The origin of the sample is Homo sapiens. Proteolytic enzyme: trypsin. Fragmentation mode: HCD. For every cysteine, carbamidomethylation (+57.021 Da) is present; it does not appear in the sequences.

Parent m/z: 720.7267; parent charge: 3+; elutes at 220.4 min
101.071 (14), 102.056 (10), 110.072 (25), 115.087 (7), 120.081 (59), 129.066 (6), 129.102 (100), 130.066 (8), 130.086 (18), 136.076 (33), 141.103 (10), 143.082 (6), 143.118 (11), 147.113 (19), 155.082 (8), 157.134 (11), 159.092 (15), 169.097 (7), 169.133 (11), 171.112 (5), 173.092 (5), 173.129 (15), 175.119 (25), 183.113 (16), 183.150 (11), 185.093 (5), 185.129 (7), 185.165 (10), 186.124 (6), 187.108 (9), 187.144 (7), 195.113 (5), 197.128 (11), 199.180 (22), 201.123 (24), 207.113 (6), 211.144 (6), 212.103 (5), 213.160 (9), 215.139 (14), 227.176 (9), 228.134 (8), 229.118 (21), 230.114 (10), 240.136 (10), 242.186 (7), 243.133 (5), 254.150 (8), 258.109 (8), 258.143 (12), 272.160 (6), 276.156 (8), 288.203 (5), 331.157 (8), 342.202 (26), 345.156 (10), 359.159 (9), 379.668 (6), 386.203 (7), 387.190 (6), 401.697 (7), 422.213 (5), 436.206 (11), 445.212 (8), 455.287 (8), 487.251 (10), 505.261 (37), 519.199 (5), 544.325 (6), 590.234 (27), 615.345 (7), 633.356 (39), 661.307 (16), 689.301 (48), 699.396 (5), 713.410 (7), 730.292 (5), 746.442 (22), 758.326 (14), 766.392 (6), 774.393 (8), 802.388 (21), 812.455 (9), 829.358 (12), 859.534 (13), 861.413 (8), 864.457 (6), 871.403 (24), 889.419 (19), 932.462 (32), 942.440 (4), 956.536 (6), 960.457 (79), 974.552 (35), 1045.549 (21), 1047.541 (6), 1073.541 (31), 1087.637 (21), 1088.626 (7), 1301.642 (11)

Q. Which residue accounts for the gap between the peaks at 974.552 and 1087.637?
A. The residue mass of leucine or isoleucine (L/I) is 113.084, which matches the gap of 113.085.

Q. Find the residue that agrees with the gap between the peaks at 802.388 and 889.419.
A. Gap: 87.031 | Match: serine (S) | Residue mass: 87.032

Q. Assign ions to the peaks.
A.
m/z 101.071: imm Q
m/z 102.056: imm E
m/z 129.102: y1-H2O
m/z 130.066: y2-NH3++
m/z 130.086: y1-NH3
m/z 147.113: y1
m/z 254.150: int(LSA-H2O)
m/z 258.143: y2-H2O
m/z 272.160: int(LSA)
m/z 276.156: y2
m/z 342.202: int(IID)
m/z 345.156: b6++
m/z 359.159: int(TQE)
m/z 386.203: y3-H2O
m/z 387.190: y3-NH3
m/z 401.697: b7++
m/z 436.206: b8-H2O++
m/z 445.212: b8++
m/z 455.287: int(IIDL)
m/z 487.251: y4-H2O
m/z 505.261: y4
m/z 519.199: b4
m/z 544.325: y9++
m/z 590.234: b5
m/z 615.345: y5-H2O
m/z 633.356: y5
m/z 661.307: a6
m/z 689.301: b6
m/z 746.442: y6
m/z 774.393: a7
m/z 802.388: b7
m/z 871.403: b8-H2O
m/z 889.419: b8
m/z 932.462: a9
m/z 942.440: b9-H2O
m/z 956.536: y8-H2O
m/z 960.457: b9
m/z 974.552: y8
m/z 1045.549: a10
m/z 1073.541: b10
m/z 1087.637: y9
m/z 1301.642: b12

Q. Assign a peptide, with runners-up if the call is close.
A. SRDCAVLSAIIDLIKTQEK, confident

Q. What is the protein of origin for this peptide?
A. ATP-dependent DNA/RNA helicase DHX36 (DHX36, Q9H2U1), residues 974 to 992.

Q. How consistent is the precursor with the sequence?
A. Theory gives m/z 720.7279; the error is then -1.7 ppm.

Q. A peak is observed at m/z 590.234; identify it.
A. m/z 590.234 is due to b5, that is, the first 5 residues (SRDCA), charge 1+.

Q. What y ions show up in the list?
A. y1, y2, y4, y5, y6, y8 and y9.